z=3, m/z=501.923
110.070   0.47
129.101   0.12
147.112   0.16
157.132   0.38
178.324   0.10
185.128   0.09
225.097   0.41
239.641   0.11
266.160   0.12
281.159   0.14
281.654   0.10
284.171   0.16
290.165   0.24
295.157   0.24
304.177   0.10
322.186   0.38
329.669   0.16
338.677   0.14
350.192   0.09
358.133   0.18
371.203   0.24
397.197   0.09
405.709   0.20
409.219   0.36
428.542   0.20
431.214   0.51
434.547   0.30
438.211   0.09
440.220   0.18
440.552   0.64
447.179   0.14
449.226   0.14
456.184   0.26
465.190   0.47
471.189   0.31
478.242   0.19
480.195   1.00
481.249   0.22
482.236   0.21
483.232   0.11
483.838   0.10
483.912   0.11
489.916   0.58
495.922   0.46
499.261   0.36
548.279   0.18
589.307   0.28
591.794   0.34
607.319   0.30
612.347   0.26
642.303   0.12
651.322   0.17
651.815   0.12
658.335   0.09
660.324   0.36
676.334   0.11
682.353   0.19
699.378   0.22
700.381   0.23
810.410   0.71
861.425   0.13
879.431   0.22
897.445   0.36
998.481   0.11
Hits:
  ALHSPTSQ[-17.0265]SLQSHK - moderate, 75%
Measured neutral mass: 1502.747 Da
Annotated peaks: imm(H) = 110.070; y1-H2O = 129.101; y1 = 147.112; a2 = 157.132; b2 = 185.128; internal HS = 225.097; y2-H2O = 266.160; y2 = 284.171; b6-H2O^2 = 295.157; b3-H2O = 304.177; b3 = 322.186; b7-H2O^2 = 338.677; y6^2 = 350.192; y3 = 371.203; y7-NH3^2 = 397.197; y7^2 = 405.709; b4 = 409.219; y8-H2O^2 = 440.220; y12^3 = 440.552; y8^2 = 449.226; y13^3 = 478.242; y4-H2O = 481.249; y4-NH3 = 482.236; p-H2O^3 = 495.922; y4 = 499.261; y10^2 = 548.279; b6-H2O = 589.307; y11^2 = 591.794; b6 = 607.319; y5 = 612.347; y12-H2O^2 = 651.322; y12-NH3^2 = 651.815; y12^2 = 660.324; b7-H2O = 676.334; y6-NH3 = 682.353; y6 = 699.378; y7 = 810.410; y8-H2O = 879.431; y8 = 897.445; y9 = 998.481

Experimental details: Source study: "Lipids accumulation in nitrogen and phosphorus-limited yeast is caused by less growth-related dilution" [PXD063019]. The study's record names Yarrowia lipolytica and Rhodotorula toruloides. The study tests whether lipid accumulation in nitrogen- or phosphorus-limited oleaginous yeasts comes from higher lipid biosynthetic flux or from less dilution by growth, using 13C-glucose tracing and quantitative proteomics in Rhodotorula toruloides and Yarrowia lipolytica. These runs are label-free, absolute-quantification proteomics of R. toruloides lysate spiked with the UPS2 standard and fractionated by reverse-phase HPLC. Conditions of this sample: strain: IFO0880; material: cells; method: label-free data-dependent acquisition, Orbitrap Fusion Lumos. Proteolytic enzyme: trypsin. Fragmentation used: HCD.